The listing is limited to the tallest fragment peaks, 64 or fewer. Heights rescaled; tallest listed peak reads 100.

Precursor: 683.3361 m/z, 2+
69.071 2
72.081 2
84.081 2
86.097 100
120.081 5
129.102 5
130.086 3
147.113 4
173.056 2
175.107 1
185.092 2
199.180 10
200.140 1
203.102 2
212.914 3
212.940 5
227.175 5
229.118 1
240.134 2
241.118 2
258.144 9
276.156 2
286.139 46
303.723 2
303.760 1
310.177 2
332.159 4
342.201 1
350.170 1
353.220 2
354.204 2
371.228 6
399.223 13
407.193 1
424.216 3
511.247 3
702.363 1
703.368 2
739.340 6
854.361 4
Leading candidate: GDIIIDGGNSNYK, probability 99%
Modified residues: none
Monoisotopic mass: 1364.6572 Da
Explained intensity: 84%
Bonds covered: 9 of 12
Species: Fructobacillus tropaeoli
Measured neutral mass: 1364.658 Da
Residues the ladder does not order: G1-D2, G7-N9
What each peak is: {"147.113": "y(1)", "310.177": "y(2)", "424.216": "y(3)", "511.247": "y(4)", "739.340": "y(7)", "854.361": "y(8)", "173.056": "b(2)", "286.139": "b(3)", "399.223": "b(4)", "129.102": "y(1)-H2O", "130.086": "y(1)-NH3", "407.193": "y(3)-NH3", "258.144": "a(3)", "371.228": "a(4)", "199.180": "internal II-CO", "227.175": "internal II", "229.118": "internal DI", "342.201": "internal DII", "84.081": "imm. K-NH3", "86.097": "imm. L/I"}

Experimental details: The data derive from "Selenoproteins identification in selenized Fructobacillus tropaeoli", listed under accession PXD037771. Sample from Fructobacillus tropaeoli. Conditions of this sample: strain: CRL 2034; material: cell-free extract; medium: MRSf; time: 24 h growth; extract: size-exclusion chromatography selenium peak fraction, trypsin digest. Proteins were digested with trypsin. Note that the data were acquired on Q Exactive HF with HCD fragmentation.